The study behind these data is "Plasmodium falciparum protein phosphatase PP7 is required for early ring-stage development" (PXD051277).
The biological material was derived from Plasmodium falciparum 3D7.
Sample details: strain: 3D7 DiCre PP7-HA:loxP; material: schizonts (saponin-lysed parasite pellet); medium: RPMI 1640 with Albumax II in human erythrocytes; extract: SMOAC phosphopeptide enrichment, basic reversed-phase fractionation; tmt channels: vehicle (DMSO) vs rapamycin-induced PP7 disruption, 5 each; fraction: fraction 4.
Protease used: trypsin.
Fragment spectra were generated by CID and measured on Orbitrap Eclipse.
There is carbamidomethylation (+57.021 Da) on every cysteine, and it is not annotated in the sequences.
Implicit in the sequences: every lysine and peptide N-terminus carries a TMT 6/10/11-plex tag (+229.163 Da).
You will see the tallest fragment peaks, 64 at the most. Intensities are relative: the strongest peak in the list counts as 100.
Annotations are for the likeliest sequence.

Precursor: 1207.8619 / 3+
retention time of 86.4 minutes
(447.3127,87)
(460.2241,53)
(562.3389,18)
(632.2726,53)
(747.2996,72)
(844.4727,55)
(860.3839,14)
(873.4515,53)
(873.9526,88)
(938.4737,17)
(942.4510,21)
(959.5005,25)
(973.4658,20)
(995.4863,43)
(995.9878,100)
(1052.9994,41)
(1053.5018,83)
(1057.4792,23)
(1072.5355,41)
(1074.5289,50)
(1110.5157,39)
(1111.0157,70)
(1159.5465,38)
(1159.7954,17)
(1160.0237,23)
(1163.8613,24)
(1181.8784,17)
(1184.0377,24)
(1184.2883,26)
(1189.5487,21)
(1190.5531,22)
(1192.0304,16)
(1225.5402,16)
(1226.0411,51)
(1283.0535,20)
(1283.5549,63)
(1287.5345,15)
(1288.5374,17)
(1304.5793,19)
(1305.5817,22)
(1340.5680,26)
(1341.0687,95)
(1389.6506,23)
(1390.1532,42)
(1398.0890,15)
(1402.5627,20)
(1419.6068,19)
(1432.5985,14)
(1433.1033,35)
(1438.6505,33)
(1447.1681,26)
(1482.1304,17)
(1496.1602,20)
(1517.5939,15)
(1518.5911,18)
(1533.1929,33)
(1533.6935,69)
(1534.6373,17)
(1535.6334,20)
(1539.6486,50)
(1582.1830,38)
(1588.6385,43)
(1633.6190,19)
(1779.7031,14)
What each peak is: 447.31: y2 | 562.34: y3 | 942.45: y6 | 1057.48: y7 | 1287.53: y9 | 1402.56: y10 | 1517.59: y11 | 460.22: b2 | 632.27: b4 | 747.30: b5 | 860.38: b6 | 973.47: b7 | 1072.54: b8 | 873.45: b12^2 | 995.49: b14^2 | 1053.00: b15^2 | 1110.52: b16^2 | 1225.54: b18^2 | 1283.05: b19^2 | 1340.57: b20^2 | 844.47: y6-H3PO4 | 959.50: y7-H3PO4 | 1074.53: y8-H3PO4 | 1189.55: y9-H3PO4 | 1304.58: y10-H3PO4 | 1419.61: y11-H3PO4 | 1534.64: y12-H3PO4 | 873.95: b12^2 iso1 | 995.99: b14^2 iso1 | 1053.50: b15^2 iso1 | 1111.02: b16^2 iso1 | 1190.55: y9-H3PO4 iso1 | 1288.54: y9 iso1 | 1305.58: y10-H3PO4 iso1 | 1518.59: y11 iso1 | 1535.63: y12-H3PO4 iso1
Suggested sequence: DDGDDILVSKNDEDDDDDDDNS(ph)VDAK (99%)
Mass error: +0.5 ppm | Share of listed intensity explained: 60% | Bonds covered: 16 of 25 | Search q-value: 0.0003 | Protein's organism: Plasmodium falciparum | Observed mass: 3620.564 Da